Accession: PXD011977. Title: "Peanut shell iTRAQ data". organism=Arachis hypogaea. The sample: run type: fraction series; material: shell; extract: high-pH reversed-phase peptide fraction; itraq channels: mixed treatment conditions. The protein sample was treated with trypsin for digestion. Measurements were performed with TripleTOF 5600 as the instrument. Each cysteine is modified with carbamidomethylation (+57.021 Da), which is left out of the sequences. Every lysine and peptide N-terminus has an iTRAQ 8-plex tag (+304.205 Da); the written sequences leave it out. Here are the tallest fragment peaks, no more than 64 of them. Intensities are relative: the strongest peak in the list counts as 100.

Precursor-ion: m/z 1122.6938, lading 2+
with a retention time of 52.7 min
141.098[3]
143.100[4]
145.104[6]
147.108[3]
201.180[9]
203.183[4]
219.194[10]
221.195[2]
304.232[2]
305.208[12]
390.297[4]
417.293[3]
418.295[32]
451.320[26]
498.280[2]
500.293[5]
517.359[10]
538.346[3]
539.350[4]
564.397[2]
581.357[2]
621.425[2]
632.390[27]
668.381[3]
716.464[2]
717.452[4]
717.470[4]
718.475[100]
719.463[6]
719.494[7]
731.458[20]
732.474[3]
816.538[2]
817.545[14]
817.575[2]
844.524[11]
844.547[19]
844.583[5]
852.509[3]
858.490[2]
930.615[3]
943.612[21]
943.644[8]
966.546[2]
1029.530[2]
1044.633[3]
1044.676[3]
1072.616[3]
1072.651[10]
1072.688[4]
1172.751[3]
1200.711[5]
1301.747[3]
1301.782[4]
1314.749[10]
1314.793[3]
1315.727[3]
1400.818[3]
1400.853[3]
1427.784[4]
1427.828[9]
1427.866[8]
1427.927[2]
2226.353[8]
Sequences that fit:
1. IVDVLVEQNIVPGIK	0.99
Modified residues: only the fixed ones
Calculated monoisotopic mass: 2243.3714 Da
Explained intensity: 64%
Backbone bonds with an ion: 14 of 14
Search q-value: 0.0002
Residues whose order the peaks leave open: none
Fragment annotation: 390.297 is a1; 418.295 is b1; 451.320 is y1; 517.359 is b2; 564.397 is y2; 621.425 is y3; 632.390 is b3; 718.475 is y4; 731.458 is b4; 817.545 is y5; 844.547 is b5; 930.615 is y6; 943.612 is b6; 1044.676 is y7; 1072.651 is b7; 1172.751 is y8; 1200.711 is b8; 1301.782 is y9; 1314.749 is b9; 1400.853 is y10; 1427.828 is b10